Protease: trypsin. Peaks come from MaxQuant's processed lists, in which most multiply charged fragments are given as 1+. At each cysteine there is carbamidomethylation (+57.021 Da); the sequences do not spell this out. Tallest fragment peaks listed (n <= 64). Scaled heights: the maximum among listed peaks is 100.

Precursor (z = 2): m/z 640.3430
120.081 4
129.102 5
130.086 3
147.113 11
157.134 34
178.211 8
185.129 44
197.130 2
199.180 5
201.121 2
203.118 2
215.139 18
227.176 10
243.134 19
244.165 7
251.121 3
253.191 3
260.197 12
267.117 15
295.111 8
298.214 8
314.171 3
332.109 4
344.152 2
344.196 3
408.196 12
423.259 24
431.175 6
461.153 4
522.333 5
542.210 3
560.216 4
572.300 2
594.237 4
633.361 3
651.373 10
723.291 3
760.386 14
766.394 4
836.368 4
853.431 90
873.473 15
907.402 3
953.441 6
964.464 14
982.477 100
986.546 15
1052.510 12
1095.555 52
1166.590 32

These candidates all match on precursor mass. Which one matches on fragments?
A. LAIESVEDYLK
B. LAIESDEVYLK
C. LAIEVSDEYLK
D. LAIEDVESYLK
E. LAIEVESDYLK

B, that is, LAIESDEVYLK.

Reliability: 99%
Ions assigned: 129.102 y1-H2O; 130.086 y1-NH3; 147.113 y1; 157.134 a2; 185.129 b2; 215.139 internal IE-CO; 243.134 internal IE; 260.197 y2; 298.214 b3; 314.171 internal AIE; 332.109 internal ESD; 423.259 y3; 431.175 internal SDEV; 461.153 internal ESDE; 522.333 y4; 633.361 y5-H2O; 651.373 y5; 766.394 y6; 853.431 y7; 964.464 y8-H2O; 982.477 y8; 1095.555 y9; 1166.590 y10